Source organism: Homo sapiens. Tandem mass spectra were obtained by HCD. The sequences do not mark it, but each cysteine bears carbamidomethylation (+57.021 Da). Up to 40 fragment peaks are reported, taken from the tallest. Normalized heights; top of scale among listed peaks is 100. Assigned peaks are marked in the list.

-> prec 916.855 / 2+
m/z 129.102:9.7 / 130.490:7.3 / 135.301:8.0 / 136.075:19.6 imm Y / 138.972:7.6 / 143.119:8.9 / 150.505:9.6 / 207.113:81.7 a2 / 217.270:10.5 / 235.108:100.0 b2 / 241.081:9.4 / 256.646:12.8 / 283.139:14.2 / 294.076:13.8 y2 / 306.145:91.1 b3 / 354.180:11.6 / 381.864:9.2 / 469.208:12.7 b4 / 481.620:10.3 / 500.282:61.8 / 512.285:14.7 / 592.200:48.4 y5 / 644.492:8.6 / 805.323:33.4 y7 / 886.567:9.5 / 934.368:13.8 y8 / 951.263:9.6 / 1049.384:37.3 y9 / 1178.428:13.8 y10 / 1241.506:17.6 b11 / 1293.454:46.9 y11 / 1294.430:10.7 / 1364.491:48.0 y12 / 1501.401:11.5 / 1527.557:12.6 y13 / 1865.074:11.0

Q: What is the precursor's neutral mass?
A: 1831.695 Da; that is (m/z − 1.00728) times 2.

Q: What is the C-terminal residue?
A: C (cysteine).

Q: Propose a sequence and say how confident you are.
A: AYAYADEDEGRPSNDC (firm, 99%)

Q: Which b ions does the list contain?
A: b2, b3, b4 and b11.

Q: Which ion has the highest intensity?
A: Ion: b2. m/z: 235.108. Corresponds to the first 2 residues (AY), charge 1+.